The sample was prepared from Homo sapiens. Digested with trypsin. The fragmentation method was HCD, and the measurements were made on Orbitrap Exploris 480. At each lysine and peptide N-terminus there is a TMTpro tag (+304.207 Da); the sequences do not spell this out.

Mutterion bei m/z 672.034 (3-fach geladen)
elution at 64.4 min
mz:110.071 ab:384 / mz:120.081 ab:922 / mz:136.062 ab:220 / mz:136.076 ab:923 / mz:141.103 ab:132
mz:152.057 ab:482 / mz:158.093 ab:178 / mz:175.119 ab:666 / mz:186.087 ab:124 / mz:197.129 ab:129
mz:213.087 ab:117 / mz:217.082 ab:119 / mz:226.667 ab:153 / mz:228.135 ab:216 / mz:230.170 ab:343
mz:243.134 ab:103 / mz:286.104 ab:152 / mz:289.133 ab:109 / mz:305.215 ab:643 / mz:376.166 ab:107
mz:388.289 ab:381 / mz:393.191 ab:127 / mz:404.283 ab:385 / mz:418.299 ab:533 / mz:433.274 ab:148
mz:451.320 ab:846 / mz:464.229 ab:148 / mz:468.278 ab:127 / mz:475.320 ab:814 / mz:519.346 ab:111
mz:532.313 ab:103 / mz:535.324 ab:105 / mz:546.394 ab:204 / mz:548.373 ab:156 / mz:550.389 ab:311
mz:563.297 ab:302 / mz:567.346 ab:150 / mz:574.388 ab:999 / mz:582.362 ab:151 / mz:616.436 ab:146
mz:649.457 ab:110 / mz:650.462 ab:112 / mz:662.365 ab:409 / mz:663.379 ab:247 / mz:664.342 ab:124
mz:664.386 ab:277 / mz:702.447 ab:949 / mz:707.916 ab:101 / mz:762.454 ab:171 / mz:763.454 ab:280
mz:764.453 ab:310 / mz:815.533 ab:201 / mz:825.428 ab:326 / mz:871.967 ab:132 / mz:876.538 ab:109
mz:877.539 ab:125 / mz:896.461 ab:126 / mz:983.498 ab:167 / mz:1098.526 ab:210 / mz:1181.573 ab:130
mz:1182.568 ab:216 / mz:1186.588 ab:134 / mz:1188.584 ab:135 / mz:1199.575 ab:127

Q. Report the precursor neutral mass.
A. A neutral mass of 2013.080 Da follows from (m/z − 1.00728) × 3.

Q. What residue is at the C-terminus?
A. Arginine, i.e. R.

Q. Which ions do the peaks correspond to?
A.
136.076,immonium Y
158.093,y1-NH3
175.119,y1
217.082,internal-TD
228.135,internal-VQ
289.133,y2-NH3
305.215,cleaved tag
376.166,y3-NH3
393.191,y3
418.299,b1
464.229,y4
475.320,b2
546.394,a3
563.297,y5
574.388,b3
662.365,y6
702.447,b4
815.533,b5
825.428,y7
896.461,y8
983.498,y9
1098.526,y10
1181.573,y11-H2O
1199.575,y11

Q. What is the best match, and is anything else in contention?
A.
- IGVQLTDSAYVVASMR (99%)

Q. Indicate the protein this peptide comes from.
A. Phosphoenolpyruvate carboxykinase [GTP], mitochondrial (PCK2, Q16822), residues 174 to 189.